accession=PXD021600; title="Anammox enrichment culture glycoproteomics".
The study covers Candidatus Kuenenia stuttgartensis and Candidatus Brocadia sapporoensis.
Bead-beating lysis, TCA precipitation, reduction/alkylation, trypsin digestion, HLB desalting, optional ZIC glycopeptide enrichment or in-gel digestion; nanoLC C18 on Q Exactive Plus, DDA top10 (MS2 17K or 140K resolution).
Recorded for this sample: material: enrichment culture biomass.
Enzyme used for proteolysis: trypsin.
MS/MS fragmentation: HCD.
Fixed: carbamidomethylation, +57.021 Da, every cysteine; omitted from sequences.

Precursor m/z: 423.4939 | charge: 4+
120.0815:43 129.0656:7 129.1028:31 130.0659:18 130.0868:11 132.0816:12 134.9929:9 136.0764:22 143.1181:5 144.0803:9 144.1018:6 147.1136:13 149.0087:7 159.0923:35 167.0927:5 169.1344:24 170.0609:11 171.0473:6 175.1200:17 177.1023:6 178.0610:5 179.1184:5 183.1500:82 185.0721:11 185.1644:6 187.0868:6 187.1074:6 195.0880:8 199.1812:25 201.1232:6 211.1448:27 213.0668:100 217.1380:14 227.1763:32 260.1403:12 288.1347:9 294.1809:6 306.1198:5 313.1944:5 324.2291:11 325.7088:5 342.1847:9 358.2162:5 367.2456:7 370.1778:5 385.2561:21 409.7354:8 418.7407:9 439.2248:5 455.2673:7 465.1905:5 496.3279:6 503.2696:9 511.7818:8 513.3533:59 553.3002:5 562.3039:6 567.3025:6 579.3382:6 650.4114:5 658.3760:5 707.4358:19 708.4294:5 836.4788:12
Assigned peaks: 513.3533 -> y4, 159.0923 -> imm. W, 227.1763 -> b2, 129.1028 -> y1-18, 199.1812 -> a2, 707.4358 -> y6, 147.1136 -> y1, 836.4788 -> y7, 130.0868 -> y1-17, 342.1847 -> internal-LMP, 418.7407 -> y7^2+, 503.2696 -> y8-17^2+, 409.7354 -> y7-18^2+, 511.7818 -> y8^2+, 455.2673 -> b4, 367.2456 -> internal-PLR, 496.3279 -> y4-17, 562.3039 -> y9^2+, 358.2162 -> b3, 325.7088 -> y5^2+, 658.3760 -> y11-18^2+, 553.3002 -> y9-18^2+, 650.4114 -> y5
Putative peptide: ILMPLTWEGHPLRK
ID confidence: 99%
Formula: C79H127N21O18S
Calculated monoisotopic mass: 1689.9389 Da
Precursor error: +4.5 ppm
Matched intensity: 36%
Residues the ladder does not order: P11-R13